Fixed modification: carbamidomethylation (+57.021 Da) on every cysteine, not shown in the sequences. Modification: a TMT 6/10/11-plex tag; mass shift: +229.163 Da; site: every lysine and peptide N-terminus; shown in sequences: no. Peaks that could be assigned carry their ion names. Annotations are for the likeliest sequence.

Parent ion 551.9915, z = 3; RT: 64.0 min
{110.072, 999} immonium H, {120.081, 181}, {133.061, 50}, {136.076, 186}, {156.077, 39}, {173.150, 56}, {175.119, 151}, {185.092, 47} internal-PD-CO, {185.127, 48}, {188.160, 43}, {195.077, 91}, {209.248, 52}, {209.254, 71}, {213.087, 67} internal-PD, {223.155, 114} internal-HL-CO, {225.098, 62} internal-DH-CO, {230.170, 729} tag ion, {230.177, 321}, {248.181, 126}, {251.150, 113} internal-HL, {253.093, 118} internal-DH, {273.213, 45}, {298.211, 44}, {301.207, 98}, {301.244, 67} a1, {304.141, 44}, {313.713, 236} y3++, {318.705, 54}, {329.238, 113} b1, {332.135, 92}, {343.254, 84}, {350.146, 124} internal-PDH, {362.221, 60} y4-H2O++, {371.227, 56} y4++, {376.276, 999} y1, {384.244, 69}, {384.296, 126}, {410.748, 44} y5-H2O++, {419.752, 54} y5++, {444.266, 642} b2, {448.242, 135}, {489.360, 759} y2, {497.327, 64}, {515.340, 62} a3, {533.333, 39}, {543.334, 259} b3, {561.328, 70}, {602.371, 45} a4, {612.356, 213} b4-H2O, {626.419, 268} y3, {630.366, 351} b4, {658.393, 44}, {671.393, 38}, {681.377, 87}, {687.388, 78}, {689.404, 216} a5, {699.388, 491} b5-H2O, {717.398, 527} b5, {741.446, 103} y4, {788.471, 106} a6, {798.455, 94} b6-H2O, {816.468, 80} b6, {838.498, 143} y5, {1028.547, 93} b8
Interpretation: VDVSSVPDHLK
Reliability: firm
Modifications: only the fixed ones | Calculated monoisotopic mass: 1652.9503 Da | Intensity explained: 76% | Bonds covered: 10 of 10 | Observed mass: 1652.953 Da | Order not shown by the fragments: none

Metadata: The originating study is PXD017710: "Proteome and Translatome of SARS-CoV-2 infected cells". In terms of species, the sample is from Homo sapiens. Conditions of this sample: run type: fraction series; material: cells; fraction: 4. Peptides were produced with trypsin as the protease. The measurements used Q Exactive HF as the mass spectrometer and HCD for fragmentation.